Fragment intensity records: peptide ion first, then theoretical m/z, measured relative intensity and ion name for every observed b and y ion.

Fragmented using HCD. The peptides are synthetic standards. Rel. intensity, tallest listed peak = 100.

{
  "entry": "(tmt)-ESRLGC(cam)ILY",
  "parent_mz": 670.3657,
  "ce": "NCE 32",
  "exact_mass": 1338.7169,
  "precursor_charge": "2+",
  "masses": [182.081,295.165,358.219,359.213,386.729,446.245,466.745,523.287,579.829,602.346,772.451,894.487,932.482,981.519,1045.566,1158.650],
  "heights": [10,14,2,12,10,4,27,51,100,4,4,4,5,29,15,7],
  "assignment": ["y1","y2","b4^2","b1","b5^2","b2","b6^2","b7^2","b8^2","b3","b5","y7","b6","y8","b7","b8"]
}

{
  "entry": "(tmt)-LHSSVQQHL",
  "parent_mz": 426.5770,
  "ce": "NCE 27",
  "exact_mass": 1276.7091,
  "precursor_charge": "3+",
  "masses": [132.102,240.660,269.161,284.176,312.677,327.692,343.254,397.219,399.709,441.256,480.313,505.285,525.278,567.345,573.815,624.346,654.377,711.378,753.446,798.410,881.504],
  "heights": [16,100,62,57,11,36,43,11,8,47,67,51,25,10,12,32,15,32,23,25,12],
  "assignment": ["y1","b2^2","y2","b3^2","y5^2","b4^2","b1","y3","y7^2","b6^2","b2","b7^2","y4","b3","b8^2","y5","b4","y6","b5","y7","b6"]
}

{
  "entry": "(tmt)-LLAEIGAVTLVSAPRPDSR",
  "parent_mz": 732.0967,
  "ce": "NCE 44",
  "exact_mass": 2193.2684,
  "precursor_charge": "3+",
  "masses": [175.119,262.151,343.254,364.196,456.338,474.231,527.375,599.831,649.365,656.418,727.385,769.502,769.936,798.422,826.524,869.976,885.454,897.561,926.518,967.070,984.522,996.629,1097.677,1198.654,1425.781],
  "heights": [14,100,35,2,27,8,23,1,1,65,3,15,2,2,37,2,3,30,2,2,2,6,4,2,2],
  "assignment": ["y1","y2","b1","y6^2","b2","y4","b3","y11^2","y12^2","b4","y6","b5","y15^2","y7","b6","y17^2","y8","b7","y18^2","b17^2","y9","b8","b9","y11","y14"]
}

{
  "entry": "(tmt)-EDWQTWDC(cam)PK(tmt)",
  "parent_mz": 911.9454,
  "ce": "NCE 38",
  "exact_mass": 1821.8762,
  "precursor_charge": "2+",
  "masses": [359.213,376.276,473.328,474.240,633.359,660.319,748.386,788.378,889.425,934.465,1035.513,1075.505,1163.572,1190.532,1349.651,1464.678],
  "heights": [25,30,72,100,59,20,16,25,14,11,10,3,3,19,4,1],
  "assignment": ["b1","y1","y2","b2","y3","b3","y4","b4","b5","y5","y6","b6","y7","b7","y8","y9"]
}

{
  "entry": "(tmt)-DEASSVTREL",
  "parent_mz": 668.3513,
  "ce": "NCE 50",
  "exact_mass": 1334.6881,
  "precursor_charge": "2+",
  "masses": [132.102,261.145,345.197,417.246,474.240,518.293,538.283,545.277,617.362,632.309,704.394,719.341,791.426,818.409,862.463,919.457,991.505],
  "heights": [17,3,100,8,86,7,2,51,3,47,2,39,4,5,4,2,5],
  "assignment": ["y1","y2","b1","y3","b2","y4","b8^2","b3","y5","b4","y6","b5","y7","b6","y8","b7","y9"]
}

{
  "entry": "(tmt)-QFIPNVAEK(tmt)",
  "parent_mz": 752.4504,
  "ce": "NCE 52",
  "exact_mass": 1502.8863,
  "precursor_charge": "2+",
  "masses": [358.229,376.276,505.297,576.355,618.381],
  "heights": [100,11,20,3,3],
  "assignment": ["b1","y1","b2","y3","b3"]
}